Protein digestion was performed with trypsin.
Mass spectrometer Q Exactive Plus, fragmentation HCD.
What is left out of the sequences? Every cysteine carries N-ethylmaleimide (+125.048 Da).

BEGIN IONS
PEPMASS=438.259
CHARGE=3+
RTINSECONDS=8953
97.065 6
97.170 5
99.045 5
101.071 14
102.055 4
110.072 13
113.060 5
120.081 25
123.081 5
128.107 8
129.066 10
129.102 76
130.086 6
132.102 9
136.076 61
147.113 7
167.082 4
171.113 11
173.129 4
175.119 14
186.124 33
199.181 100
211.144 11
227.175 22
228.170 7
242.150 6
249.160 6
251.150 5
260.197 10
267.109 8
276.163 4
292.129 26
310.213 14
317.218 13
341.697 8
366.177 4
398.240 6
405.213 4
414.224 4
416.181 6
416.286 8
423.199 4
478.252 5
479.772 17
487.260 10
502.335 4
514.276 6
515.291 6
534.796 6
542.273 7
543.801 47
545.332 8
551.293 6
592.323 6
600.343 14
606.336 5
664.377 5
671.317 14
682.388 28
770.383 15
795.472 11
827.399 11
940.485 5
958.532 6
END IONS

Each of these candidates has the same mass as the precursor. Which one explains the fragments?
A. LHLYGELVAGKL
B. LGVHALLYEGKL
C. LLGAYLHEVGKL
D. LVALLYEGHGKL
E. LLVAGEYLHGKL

LLGAYLHEVGKL, labeled C. Matched b and y ions by option: 5 for A, 5 for B, 15 for C, 5 for D and 6 for E.

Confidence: almost certain
Ions assigned: 101.071 is GA-CO internal; 102.055 is imm E; 110.072 is imm H; 129.066 is GA internal; 132.102 is y1; 136.076 is imm Y; 171.113 is LG internal; 186.124 is GK internal; 199.181 is a2; 227.175 is b2; 242.150 is LGA internal; 251.150 is LH internal; 260.197 is y2; 267.109 is HE internal; 292.129 is GAY internal; 317.218 is y3; 341.697 is y6++; 366.177 is HEV internal; 398.240 is y7++; 405.213 is LGAY internal; 416.286 is y4; 423.199 is HEVG internal; 479.772 is y8++; 515.291 is y9++; 534.796 is y10-H2O++; 543.801 is y10++; 545.332 is y5; 600.343 is y11++; 664.377 is y6-H2O; 682.388 is y6; 795.472 is y7; 958.532 is y8